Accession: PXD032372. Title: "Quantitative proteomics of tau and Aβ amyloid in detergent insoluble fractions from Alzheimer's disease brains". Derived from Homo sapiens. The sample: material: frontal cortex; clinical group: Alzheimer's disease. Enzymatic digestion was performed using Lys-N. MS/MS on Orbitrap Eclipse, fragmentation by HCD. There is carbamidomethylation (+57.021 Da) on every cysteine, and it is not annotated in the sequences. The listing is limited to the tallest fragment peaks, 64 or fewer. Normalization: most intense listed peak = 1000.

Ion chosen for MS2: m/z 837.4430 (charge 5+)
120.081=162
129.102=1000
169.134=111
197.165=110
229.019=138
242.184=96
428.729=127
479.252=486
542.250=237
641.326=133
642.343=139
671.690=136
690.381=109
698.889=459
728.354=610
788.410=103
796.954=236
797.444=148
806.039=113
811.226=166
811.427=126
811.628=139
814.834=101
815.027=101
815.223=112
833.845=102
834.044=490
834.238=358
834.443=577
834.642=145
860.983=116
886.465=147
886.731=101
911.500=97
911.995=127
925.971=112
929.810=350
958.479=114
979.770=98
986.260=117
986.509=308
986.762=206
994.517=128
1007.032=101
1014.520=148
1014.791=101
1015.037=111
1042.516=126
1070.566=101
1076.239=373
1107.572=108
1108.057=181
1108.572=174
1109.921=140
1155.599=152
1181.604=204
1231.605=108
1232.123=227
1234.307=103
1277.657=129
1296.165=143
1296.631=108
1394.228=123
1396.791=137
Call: KLLEGEENRITIPVQTFSN[Deamidated]LQIRETSLDTKSVSEGHL (confidence 80%); something unlisted (confidence 20%)
Observed mass: 4182.179 Da
Fragment ions:
728.35 y_7
834.44 precursor-NH3^5+ iso2
834.04 precursor-NH3^5+
479.25 y_9^2+
698.89 b_12^2+
1076.24 b_28^3+
834.24 precursor-NH3^5+ iso1
929.81 y_25^3+
542.25 y_5
796.95 b_14^2+
1232.12 y_22^2+
1181.60 y_21^2+
1108.06 y_20^2+
120.08 imm(F)
886.47 y_16^2+
834.64 precursor-NH3^5+ iso3
1296.17 y_23^2+
1109.92 b_29^3+
642.34 b_11^2+
1396.79 b_12
671.69 y_18^3+
641.33 y_6
912.00 b_16^2+ iso1
428.73 y_8^2+
1394.23 y_25^2+
860.98 b_15^2+
169.13 b_3-H2O^2+
690.38 b_12-NH3^2+
833.85 precursor-H2O^5+
1007.03 y_18^2+
911.50 b_16^2+
242.18 b_2